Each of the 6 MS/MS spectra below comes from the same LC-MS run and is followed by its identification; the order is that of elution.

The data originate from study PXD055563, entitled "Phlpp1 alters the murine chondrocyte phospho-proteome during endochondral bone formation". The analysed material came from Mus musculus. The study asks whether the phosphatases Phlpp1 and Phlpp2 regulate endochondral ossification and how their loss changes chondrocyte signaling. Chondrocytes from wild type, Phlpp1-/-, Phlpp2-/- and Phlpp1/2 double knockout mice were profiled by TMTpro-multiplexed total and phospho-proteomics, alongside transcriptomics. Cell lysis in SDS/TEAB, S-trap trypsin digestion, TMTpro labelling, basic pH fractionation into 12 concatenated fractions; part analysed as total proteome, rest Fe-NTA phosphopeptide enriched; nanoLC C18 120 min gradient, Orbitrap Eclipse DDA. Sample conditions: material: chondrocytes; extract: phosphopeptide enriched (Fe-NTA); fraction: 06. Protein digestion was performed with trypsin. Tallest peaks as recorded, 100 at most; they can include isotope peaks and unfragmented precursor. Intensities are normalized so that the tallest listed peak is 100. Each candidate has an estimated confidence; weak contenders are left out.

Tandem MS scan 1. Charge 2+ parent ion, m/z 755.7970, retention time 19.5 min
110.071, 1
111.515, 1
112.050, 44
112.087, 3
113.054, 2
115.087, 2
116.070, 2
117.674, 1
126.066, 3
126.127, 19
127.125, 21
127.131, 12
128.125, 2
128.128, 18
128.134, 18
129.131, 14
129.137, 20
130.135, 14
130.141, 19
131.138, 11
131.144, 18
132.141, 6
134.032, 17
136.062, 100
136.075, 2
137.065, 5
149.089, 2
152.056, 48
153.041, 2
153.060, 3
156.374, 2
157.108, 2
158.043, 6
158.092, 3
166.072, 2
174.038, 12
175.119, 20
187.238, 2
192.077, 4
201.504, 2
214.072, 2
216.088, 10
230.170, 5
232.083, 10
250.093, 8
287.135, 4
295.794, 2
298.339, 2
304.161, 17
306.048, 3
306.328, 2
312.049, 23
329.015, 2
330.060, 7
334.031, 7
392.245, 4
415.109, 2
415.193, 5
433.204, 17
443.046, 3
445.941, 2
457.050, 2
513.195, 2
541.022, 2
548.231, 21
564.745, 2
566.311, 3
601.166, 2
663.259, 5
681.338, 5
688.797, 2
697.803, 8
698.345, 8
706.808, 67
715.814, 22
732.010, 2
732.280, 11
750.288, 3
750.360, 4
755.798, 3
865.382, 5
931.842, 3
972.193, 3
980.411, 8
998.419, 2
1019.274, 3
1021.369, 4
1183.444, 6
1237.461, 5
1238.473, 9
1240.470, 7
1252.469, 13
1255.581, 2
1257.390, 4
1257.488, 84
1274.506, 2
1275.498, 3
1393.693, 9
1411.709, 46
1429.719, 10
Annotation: 112.087: Imm-R-NH3 | 126.127: reporter | 127.125: reporter | 127.131: reporter | 128.125: reporter | 128.128: reporter | 128.134: reporter | 129.131: reporter | 129.137: reporter | 130.135: reporter | 130.141: reporter | 131.138: reporter | 131.144: reporter | 132.141: reporter | 157.108: y1-H2O | 158.092: y1-NH3 | 175.119: y1 | 287.135: y2-NH3 | 304.161: y2 | 392.245: b1 | 415.193: y3-H2O | 433.204: y3 | 548.231: y4 | 566.311: b3 | 663.259: y5 | 681.338: b4 | 706.808: p-H3PO4²⁺ | 732.280: y6-H3PO4 | 750.360: b5-H3PO4 | 755.798: p²⁺ | 865.382: b6-H3PO4 | 980.411: b7-H3PO4 | 1021.369: y9-H3PO4
Candidates, best first:
1. [TMTpro]-SSSDS[Phospho]DDEER, almost certain
Modified residues: a TMTpro tag on the N-terminus and phosphorylation on S5; Stretches of unproven order: none

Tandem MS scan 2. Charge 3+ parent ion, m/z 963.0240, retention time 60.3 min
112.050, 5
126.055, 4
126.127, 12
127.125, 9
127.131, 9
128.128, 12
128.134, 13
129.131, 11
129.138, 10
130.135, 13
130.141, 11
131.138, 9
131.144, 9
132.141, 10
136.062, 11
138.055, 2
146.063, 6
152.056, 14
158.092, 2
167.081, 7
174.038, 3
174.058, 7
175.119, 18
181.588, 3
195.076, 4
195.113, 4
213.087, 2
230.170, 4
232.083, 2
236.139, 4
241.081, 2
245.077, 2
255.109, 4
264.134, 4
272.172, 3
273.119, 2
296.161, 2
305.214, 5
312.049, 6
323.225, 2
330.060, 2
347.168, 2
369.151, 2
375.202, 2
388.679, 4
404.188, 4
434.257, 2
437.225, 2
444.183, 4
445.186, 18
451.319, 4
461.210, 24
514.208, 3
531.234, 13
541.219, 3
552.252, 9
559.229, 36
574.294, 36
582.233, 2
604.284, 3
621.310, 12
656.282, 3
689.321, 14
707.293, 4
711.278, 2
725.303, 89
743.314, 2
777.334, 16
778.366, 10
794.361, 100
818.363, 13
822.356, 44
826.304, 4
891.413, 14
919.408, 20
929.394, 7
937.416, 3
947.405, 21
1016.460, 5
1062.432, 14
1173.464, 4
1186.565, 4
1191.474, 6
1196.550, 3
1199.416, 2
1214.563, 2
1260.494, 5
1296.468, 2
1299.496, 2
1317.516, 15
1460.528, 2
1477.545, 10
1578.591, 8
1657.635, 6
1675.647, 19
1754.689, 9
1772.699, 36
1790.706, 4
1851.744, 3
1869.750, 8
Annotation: 126.127: reporter | 127.125: reporter | 127.131: reporter | 128.128: reporter | 128.134: reporter | 129.131: reporter | 129.138: reporter | 130.135: reporter | 130.141: reporter | 131.138: reporter | 131.144: reporter | 132.141: reporter | 146.063: a1 | 158.092: y1-NH3 | 174.058: b1 | 175.119: y1 | 195.113: int PP | 245.077: int ED | 273.119: y2-NH3 | 296.161: int PPT | 347.168: y3 | 404.188: y4 | 444.183: y5-NH3 | 445.186: b3 | 461.210: y5 | 531.234: a4 | 541.219: b4-H2O | 559.229: b4 | 574.294: y6 | 656.282: b5 | 689.321: y7 | 725.303: b6-H3PO4 | 818.363: y8 | 822.356: b7-H3PO4 | 919.408: b8-H3PO4 | 929.394: y9-H2O | 947.405: y9 | 1016.460: b9-H3PO4 | 1062.432: y10 | 1173.464: y11-H2O | 1191.474: y11 | 1214.563: b11-H3PO4 | 1260.494: y12-H3PO4 | 1317.516: y13-H3PO4 | 1477.545: y14-H3PO4 | 1578.591: y15-H3PO4 | 1675.647: y16-H3PO4 | 1772.699: y17-H3PO4 | 1869.750: y18-H3PO4
Candidates, best first:
1. [Acetyl]-MDRNPS[Phospho]PPPPTC[Carbamidomethyl]GS[Phospho]EDEEDLGGGDR, almost certain
Modified residues: acetylation on the N-terminus, phosphorylation on S6, carbamidomethylation on C12 and phosphorylation on S14; Stretches of unproven order: D2-R3, S6-S14, G23-D24

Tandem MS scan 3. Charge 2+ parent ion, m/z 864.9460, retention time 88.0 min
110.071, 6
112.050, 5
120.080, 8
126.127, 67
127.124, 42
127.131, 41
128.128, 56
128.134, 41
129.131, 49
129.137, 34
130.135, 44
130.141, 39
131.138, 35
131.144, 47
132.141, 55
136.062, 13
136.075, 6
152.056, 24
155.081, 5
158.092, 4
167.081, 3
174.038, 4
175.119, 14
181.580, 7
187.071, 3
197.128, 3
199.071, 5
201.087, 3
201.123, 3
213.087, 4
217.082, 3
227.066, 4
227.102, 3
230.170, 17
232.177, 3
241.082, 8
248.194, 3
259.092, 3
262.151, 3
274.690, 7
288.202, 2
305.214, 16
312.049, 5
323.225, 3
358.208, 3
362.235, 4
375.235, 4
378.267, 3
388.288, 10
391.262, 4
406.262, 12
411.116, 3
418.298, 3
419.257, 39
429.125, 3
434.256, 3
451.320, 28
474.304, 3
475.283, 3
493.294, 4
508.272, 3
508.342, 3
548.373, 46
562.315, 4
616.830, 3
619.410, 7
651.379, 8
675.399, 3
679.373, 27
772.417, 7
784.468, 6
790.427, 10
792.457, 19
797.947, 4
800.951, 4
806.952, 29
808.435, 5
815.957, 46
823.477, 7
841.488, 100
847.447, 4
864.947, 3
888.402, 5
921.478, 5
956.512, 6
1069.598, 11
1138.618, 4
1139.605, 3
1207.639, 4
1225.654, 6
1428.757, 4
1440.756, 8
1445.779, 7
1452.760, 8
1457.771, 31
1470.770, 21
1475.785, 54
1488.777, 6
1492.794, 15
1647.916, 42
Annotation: 126.127: reporter | 127.124: reporter | 127.131: reporter | 128.128: reporter | 128.134: reporter | 129.131: reporter | 129.137: reporter | 130.135: reporter | 130.141: reporter | 131.138: reporter | 131.144: reporter | 132.141: reporter | 158.092: y1-NH3 | 175.119: y1 | 262.151: y2 | 305.214: whole tag | 358.208: y3-NH3 | 375.235: y3 | 378.267: a1 | 406.262: b1 | 474.304: y4 | 475.283: b2-H2O | 493.294: b2 | 562.315: b3-H3PO4 | 675.399: b4-H3PO4 | 784.468: y8 | 790.427: b5-H3PO4 | 815.957: p-H3PO4²⁺ | 823.477: y9-H2O | 841.488: y9 | 847.447: b6-H3PO4 | 864.947: p²⁺ | 888.402: b5 | 956.512: y10 | 1069.598: y11 | 1138.618: y12-H3PO4 | 1225.654: y13-H3PO4
Candidates, best first:
1. [TMTpro]-TSS[Phospho]LDGPAAAVLSR, highly likely
Modified residues: a TMTpro tag on the N-terminus and phosphorylation on S3; Stretches of unproven order: P7-A10

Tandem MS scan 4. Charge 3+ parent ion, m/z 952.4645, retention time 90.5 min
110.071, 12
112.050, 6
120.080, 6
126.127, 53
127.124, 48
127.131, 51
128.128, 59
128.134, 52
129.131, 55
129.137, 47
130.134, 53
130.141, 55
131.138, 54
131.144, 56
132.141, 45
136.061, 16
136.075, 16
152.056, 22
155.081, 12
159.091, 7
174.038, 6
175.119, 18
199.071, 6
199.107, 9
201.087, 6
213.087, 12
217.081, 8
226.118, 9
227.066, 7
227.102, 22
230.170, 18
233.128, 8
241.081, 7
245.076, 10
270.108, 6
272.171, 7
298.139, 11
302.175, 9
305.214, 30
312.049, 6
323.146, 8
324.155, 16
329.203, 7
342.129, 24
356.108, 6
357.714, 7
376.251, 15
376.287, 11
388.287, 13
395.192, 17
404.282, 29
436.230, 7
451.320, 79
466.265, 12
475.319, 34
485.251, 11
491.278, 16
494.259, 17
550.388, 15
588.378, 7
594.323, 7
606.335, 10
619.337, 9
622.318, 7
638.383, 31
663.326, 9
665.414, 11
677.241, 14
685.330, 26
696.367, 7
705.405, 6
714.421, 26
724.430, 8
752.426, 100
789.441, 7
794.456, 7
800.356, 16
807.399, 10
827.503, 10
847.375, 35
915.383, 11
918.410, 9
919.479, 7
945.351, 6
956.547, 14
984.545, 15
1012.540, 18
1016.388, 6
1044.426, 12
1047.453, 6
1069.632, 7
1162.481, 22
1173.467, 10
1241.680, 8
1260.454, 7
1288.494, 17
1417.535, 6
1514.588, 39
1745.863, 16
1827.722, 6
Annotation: 110.071: Imm-H | 126.127: reporter | 127.124: reporter | 127.131: reporter | 128.128: reporter | 128.134: reporter | 129.131: reporter | 129.137: reporter | 130.134: reporter | 130.141: reporter | 131.138: reporter | 131.144: reporter | 132.141: reporter | 136.075: Imm-Y | 305.214: whole tag | 329.203: y3-H3PO4²⁺ | 342.129: int PED | 357.714: y4-H3PO4²⁺ | 376.287: a1 | 404.282: b1 | 451.320: y1 | 475.319: b2 | 588.378: y2 | 638.383: b3 | 677.241: int PEDYGD | 714.421: y4-H3PO4 | 724.430: a4 | 752.426: b4 | 827.503: y5-H3PO4 | 956.547: y6-H3PO4 | 984.545: a6 | 1012.540: b6 | 1069.632: y7-H3PO4 | 1241.680: y9-H3PO4 | 1745.863: y13-H3PO4
Candidates, best first:
1. [TMTpro]-VAYNPYPEDYGDIEIGS[Phospho]HK[TMTpro], almost certain
Modified residues: a TMTpro tag on the N-terminus, phosphorylation on S17 and a TMTpro tag on K19; Stretches of unproven order: P5-Y6, P7-S17

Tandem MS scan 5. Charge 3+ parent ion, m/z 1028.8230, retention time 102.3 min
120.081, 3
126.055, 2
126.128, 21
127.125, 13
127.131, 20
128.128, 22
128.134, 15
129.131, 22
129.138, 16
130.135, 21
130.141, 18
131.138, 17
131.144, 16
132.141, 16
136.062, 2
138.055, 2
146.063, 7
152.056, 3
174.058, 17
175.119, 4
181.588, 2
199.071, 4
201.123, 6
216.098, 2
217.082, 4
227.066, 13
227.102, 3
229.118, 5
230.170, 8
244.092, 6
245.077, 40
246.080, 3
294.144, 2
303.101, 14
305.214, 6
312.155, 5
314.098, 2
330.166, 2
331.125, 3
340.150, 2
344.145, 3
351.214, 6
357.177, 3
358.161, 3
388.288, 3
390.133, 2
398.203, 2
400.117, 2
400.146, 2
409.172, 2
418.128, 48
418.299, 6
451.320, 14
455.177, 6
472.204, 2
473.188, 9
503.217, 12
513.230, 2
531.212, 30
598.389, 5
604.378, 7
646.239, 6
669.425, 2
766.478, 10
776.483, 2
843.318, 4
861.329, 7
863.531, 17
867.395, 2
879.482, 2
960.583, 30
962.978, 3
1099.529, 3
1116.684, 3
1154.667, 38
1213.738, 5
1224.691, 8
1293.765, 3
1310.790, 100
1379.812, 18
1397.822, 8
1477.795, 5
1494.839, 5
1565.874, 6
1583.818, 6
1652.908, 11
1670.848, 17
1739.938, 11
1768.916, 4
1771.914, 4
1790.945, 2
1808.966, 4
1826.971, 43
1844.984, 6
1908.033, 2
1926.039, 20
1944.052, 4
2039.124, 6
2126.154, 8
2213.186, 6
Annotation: 120.081: Imm-F | 126.128: reporter | 127.125: reporter | 127.131: reporter | 128.128: reporter | 128.134: reporter | 129.131: reporter | 129.138: reporter | 130.135: reporter | 130.141: reporter | 131.138: reporter | 131.144: reporter | 132.141: reporter | 146.063: a1 | 174.058: b1 | 201.123: int SL | 216.098: int QS | 217.082: int ED-CO | 227.066: int ED-H2O | 229.118: int DI | 244.092: int DQ | 245.077: int ED | 246.080: int ED iso1 | 303.101: b2 | 305.214: whole tag | 331.125: int DQS | 340.150: int EDI-H2O | 344.145: int DID | 351.214: int PPR | 357.177: int IDQ | 358.161: int EDI | 390.133: a3 | 400.117: b3-H2O | 418.128: b3 | 451.320: y1 | 472.204: int DIDQ | 473.188: int EDID | 503.217: a4 | 531.212: b4 | 598.389: y2 | 646.239: b5 | 669.425: y3 | 766.478: y4 | 843.318: b7-H2O | 861.329: b7 | 863.531: y5 | 960.583: y6 | 962.978: y15²⁺ | 1116.684: y7 | 1213.738: y8 | 1293.765: y9-NH3 | 1310.790: y9 | 1379.812: y10-H3PO4 | 1477.795: y10 | 1494.839: y11-H3PO4 | 1565.874: y12-H3PO4 | 1652.908: y13-H3PO4 | 1739.938: y14-H3PO4 | 1826.971: y15-H3PO4 | 1926.039: y16-H3PO4 | 2039.124: y17-H3PO4 | 2126.154: y18-H3PO4 | 2213.186: y19-H3PO4
Candidates, best first:
1. [Acetyl]-MEDIDQSSLVSSSADS[Phospho]PPRPPPAFK[TMTpro], almost certain
Modified residues: acetylation on the N-terminus, phosphorylation on S16 and a TMTpro tag on K25; Stretches of unproven order: Q6-S7, S8-V10, S11-D15

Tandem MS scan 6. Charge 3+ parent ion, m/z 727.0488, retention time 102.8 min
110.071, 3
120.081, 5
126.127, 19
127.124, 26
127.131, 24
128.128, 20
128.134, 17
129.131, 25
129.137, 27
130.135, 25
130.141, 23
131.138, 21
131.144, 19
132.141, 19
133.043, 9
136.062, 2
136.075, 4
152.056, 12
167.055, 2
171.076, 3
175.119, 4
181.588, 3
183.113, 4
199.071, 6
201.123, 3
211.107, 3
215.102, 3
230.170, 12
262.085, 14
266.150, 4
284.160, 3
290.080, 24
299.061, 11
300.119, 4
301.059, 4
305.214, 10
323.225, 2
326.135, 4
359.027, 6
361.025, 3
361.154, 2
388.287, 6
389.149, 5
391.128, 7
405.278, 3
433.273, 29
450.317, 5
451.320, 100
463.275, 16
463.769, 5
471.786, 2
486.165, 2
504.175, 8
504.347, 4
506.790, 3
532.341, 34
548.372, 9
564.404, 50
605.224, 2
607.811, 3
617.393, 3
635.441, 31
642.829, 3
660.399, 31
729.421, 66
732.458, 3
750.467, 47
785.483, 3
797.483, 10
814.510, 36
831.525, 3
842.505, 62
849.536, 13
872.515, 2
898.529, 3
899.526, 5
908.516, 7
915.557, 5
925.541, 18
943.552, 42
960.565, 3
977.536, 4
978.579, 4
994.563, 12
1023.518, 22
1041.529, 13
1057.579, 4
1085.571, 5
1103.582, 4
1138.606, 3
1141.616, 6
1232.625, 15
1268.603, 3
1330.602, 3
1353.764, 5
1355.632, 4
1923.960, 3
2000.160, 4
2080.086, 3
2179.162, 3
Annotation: 126.127: reporter | 127.124: reporter | 127.131: reporter | 128.128: reporter | 128.134: reporter | 129.131: reporter | 129.137: reporter | 130.135: reporter | 130.141: reporter | 131.138: reporter | 131.144: reporter | 132.141: reporter | 133.043: Imm-C(cam) | 215.102: int VD | 262.085: int TC[Carbamidomethyl] | 290.080: int C[Carbamidomethyl]E | 305.214: whole tag | 389.149: int C[Carbamidomethyl]EV | 391.128: int TC[Carbamidomethyl]E | 405.278: a1 | 433.273: b1 | 451.320: y1 | 504.175: int C[Carbamidomethyl]EVD | 504.347: a2 | 532.341: b2 | 564.404: y2 | 635.441: y3 | 660.399: b3 | 729.421: b4-H3PO4 | 732.458: y4-H2O | 750.467: y4 | 831.525: y5-H2O | 842.505: b5-H3PO4 | 849.536: y5 | 943.552: b6-H3PO4 | 960.565: y6-H2O | 978.579: y6 | 1023.518: b6-H2O | 1041.529: b6 | 1103.582: b7-H3PO4 | 1138.606: y7 | 1232.625: b8-H3PO4 | 1330.602: b8
Candidates, best first:
1. [TMTpro]-QVQS[Phospho]LTC[Carbamidomethyl]EVDALK[TMTpro], almost certain
Modified residues: a TMTpro tag on the N-terminus, phosphorylation on S4, carbamidomethylation on C7 and a TMTpro tag on K13; Stretches of unproven order: S4-T6